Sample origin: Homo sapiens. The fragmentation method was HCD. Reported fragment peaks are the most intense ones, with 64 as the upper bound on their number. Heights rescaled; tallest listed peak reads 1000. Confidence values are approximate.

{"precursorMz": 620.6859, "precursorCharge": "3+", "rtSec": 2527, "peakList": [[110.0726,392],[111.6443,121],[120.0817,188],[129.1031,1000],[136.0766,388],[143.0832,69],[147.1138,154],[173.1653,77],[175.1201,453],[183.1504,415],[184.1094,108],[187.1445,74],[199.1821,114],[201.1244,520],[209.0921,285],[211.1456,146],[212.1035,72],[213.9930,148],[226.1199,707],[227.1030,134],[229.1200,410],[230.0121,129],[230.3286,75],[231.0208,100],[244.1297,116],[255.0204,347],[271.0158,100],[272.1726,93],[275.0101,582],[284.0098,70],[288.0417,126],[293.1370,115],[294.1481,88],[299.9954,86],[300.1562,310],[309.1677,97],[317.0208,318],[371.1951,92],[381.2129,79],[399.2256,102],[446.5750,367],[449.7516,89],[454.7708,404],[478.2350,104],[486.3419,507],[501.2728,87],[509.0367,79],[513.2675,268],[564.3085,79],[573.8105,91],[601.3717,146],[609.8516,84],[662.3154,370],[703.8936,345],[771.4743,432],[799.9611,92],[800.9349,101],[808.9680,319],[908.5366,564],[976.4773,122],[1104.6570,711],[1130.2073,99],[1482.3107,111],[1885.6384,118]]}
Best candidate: DKPISTNPVHAVDVVLR - 99%
Modifications: none
Chemical formula: C82H138N24O25
Share of listed intensity explained: 39%
Bonds covered: 9 of 16
Taxon: Homo sapiens
Measured neutral mass: 1859.036 Da
Assigned peaks: y1 175.1201, y4 486.3419, y5 601.3717, y7 771.4743, y8 908.5366, y8++ 454.7708, y10 1104.6570, y11++ 609.8516, y13++ 703.8936, y15++ 808.9680, b2 244.1297, y15-H2O++ 799.9611, b2-H2O 226.1199, b2-NH3 227.1030, internal PIST 399.2256, internal PISTN 513.2675, imm H 110.0726